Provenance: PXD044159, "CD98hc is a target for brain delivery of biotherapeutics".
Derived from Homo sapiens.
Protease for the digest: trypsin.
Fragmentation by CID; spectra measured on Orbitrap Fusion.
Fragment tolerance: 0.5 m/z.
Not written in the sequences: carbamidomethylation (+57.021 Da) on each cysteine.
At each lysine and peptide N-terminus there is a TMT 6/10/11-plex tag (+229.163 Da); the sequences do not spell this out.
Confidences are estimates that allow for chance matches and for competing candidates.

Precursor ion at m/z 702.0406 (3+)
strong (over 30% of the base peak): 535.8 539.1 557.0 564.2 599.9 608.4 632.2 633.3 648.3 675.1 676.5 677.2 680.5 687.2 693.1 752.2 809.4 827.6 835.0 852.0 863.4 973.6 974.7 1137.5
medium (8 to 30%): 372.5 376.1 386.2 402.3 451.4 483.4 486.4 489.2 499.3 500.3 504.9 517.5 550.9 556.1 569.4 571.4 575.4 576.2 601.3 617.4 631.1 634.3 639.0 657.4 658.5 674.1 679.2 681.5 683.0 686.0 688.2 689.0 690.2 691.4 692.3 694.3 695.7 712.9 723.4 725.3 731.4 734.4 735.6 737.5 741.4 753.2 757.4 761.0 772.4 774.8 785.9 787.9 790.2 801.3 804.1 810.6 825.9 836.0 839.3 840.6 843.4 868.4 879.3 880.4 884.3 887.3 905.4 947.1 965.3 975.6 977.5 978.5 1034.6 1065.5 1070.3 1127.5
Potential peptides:
- GDRGETGPAGPAGPVGPVGAR: 99%
Formula: C86[13C]4H147N28[15N]O29; Monoisotopic mass: 2103.1024 Da; Error: -1.2 ppm; Intensity explained: 19%; Cleavages seen: 7 of 20; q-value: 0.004; From protein: Collagen alpha-1(I) chain (COL1A1, P02452); Protein's organism: Homo sapiens; Stretches of unproven order: G1-A9, V15-G16, P17-R21
Interpreted peaks: y4 or b2 (402.3), y5 (499.3), b9^2 (535.8), b10^2 (564.2), b12^2 (648.3), b13^2 (677.2), b14^2 (725.3), y8 (752.2), y8+i (753.2), y9 (809.4), y9+i (810.6), y19^2 or b17^2 (852.0), y10 (880.4), y11 (977.5), y12 (1034.6), b10 (1127.5)